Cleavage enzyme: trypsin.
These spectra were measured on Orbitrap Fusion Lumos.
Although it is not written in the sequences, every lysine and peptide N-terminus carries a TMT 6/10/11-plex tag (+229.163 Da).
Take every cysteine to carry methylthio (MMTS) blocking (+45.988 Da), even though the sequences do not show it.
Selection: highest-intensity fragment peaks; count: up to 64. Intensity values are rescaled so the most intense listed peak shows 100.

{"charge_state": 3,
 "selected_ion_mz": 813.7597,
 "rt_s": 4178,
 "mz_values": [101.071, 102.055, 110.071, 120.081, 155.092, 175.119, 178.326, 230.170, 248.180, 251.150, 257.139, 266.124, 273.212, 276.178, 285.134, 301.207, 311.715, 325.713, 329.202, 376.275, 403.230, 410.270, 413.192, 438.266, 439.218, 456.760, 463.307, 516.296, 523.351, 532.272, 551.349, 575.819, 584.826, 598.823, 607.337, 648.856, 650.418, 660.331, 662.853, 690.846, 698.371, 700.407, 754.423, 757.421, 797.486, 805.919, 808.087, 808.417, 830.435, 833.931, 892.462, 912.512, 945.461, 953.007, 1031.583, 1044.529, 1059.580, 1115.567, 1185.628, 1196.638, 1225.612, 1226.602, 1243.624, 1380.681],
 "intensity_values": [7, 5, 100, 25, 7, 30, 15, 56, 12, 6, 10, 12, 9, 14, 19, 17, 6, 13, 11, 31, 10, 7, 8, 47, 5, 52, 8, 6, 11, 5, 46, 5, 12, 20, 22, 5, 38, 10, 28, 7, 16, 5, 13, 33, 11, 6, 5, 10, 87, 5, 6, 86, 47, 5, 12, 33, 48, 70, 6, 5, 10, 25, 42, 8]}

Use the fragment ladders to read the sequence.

Precursor m/z = 813.7597, charge = 3+, neutral mass = 2438.257 Da.

y ions in order from the C-terminus, measured from water plus a proton (19.018):
y1 175.119: +156.101 = R
y3 403.230: +228.111 = a mass that would fit D + L/I, or E + V, or M + P
y4 532.272: +129.042 = E
y5 660.331: +128.059 = Q
y7 830.435: +170.104 = a mass that would fit A + V, or G + L/I
y8 945.461: +115.026 = D
y9 1044.529: +99.068 = V
y10 1115.567: +71.038 = A
y11 1243.624: +128.057 = Q
y12 1380.681: +137.057 = H
MH+ - last y ion: 1058.58 = a gap of unknown composition

b series read N-terminus first; origin at a proton (1.007):
b1 301.207: +300.200 = A with the terminal +229.16
b2 438.266: +137.059 = H
b3 551.349: +113.083 = L/I
b4 650.418: +99.069 = V
b5 797.486: +147.068 = F
b6 912.512: +115.026 = D
b7 1059.580: +147.068 = F
b8 1196.638: +137.058 = H

Reading, N- to C-terminus: AHLVFDFHQAVD<gap 170.104>QE<gap 228.111>R (unresolved stretches are given as masses). L is written for L/I.

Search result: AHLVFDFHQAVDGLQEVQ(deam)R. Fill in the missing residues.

170.104: GL, 170.106 by calculation
228.111: VQ(deam), 228.111 by calculation
Its calculated mass is 2438.255 Da, and the precursor gives 2438.257.

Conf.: probable
Peak annotations: Imm-Q at 101.071 | Imm-E at 102.055 | Imm-H at 110.071 | Imm-F at 120.081 | y1 at 175.119 | cleaved tag at 230.170 | internal-HL at 251.150 | internal-FH-28 at 257.139 | internal-HQ at 266.124 | a1 at 273.212 | b3(2+) at 276.178 | internal-FH at 285.134 | b1 at 301.207 | b4(2+) at 325.713 | y3 at 403.230 | a2 at 410.270 | internal-FHQ at 413.192 | b2 at 438.266 | b6(2+) at 456.760 | a3 at 523.351 | y4 at 532.272 | b3 at 551.349 | b8(2+) at 598.823 | b4 at 650.418 | y5 at 660.331 | b9(2+) at 662.853 | y12(2+) at 690.846 | b10(2+) at 698.371 | b5 at 797.486 | precursor-17(3+) at 808.087 | precursor-17(3+)+i at 808.417 | y7 at 830.435 | b13(2+) at 833.931 | b6 at 912.512 | y8 at 945.461 | a7 at 1031.583 | y9 at 1044.529 | b7 at 1059.580 | y10 at 1115.567 | b8 at 1196.638 | y11-18 at 1225.612 | y11-17 at 1226.602 | y11 at 1243.624 | y12 at 1380.681